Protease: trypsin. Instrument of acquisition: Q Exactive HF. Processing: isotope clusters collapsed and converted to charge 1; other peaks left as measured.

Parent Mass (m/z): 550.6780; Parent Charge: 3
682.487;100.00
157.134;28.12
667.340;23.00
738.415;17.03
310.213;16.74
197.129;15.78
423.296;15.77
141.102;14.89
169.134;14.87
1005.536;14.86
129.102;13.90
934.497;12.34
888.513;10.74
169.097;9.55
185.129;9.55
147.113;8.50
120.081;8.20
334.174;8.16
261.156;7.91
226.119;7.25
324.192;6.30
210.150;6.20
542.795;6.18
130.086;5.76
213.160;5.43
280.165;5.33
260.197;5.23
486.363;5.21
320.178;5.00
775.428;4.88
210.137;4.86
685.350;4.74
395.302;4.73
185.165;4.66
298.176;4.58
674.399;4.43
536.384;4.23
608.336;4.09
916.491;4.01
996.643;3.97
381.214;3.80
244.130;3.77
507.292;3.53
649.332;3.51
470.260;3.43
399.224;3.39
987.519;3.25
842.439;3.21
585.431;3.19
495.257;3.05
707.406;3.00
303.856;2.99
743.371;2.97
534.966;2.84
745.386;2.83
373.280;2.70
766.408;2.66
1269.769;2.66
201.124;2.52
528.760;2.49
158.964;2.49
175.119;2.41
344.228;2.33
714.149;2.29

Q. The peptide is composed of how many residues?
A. Residue count: 17.

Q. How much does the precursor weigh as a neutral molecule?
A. Subtract 1.00728 from the m/z and multiply the result by 3: 1649.012 Da.

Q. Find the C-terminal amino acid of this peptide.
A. K = lysine.

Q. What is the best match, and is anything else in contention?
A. AIPVTTAGGTVPVLILK
Confidence: secure, 99%
Not ruled out: none found

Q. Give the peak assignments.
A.
y1: 147.113
y2: 260.197
y3: 373.280
y4: 486.363
y5: 585.431
y6: 682.487
y10: 996.643
y13: 1269.769
b2: 185.129
y1-H2O: 129.102
y1-NH3: 130.086
a2: 157.134
int(PVT-H2O): 280.165
int(PVT): 298.176
int(IPV): 310.213
int(PVTT): 399.224
int(PVLI): 423.296
int(PVTTA): 470.260
int(PVLIL): 536.384

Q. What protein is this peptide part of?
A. Thermosome subunit (ths, A0A2K5ANY4), residues 2 to 18.